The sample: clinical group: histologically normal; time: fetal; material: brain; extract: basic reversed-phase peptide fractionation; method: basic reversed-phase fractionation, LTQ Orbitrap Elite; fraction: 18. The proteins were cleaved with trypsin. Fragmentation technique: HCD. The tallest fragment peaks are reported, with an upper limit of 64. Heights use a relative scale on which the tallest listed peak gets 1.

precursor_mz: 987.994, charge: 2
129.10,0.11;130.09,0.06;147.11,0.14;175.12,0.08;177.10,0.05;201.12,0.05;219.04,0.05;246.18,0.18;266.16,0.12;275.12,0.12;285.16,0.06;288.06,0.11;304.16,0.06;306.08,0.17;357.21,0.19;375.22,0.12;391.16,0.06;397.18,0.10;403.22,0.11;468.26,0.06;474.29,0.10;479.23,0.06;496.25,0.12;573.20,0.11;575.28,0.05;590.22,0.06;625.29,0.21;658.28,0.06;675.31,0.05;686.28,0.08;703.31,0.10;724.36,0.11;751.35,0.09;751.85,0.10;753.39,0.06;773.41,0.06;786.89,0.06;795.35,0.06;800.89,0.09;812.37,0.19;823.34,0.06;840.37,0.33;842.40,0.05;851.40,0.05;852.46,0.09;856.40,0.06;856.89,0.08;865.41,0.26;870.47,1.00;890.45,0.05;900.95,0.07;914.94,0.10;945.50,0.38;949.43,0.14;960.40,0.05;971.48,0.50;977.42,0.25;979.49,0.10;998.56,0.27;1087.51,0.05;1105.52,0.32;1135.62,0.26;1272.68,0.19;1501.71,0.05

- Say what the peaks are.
  147.11 (y1) | 246.18 (y2) | 375.22 (y3) | 474.29 (y4) | 773.41 (y8) | 870.47 (y9) | 998.56 (y10) | 1135.62 (y11) | 1272.68 (y12) | 590.22 (b6) | 703.31 (b7) | 840.37 (b8) | 977.42 (b9) | 1105.52 (b10) | 751.35 (b15^2) | 800.89 (b16^2) | 865.41 (b17^2) | 914.94 (b18^2) | 129.10 (y1-H2O) | 130.09 (y1-NH3) | 357.21 (y3-H2O) | 852.46 (y9-H2O) | 573.20 (b6-NH3) | 686.28 (b7-NH3) | 823.34 (b8-NH3) | 960.40 (b9-NH3) | 1087.51 (b10-H2O) | 856.40 (b17-H2O^2) | 856.89 (b17-NH3^2) | 675.31 (a7) | 812.37 (a8) | 949.43 (a9) | 201.12 (internal SL) | 266.16 (internal HK) | 275.12 (internal HH) | 285.16 (internal GQV) | 397.18 (internal PGGGQ) | 403.22 (internal HHK) | 496.25 (internal PGGGQV) | 751.85 (b15^2 13C)

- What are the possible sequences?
  C(cam)GSLGN(deam)IHHKPGGGQVEVK, 0.99

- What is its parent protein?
  Microtubule-associated protein tau (MAPT, P10636), residues 639 to 657.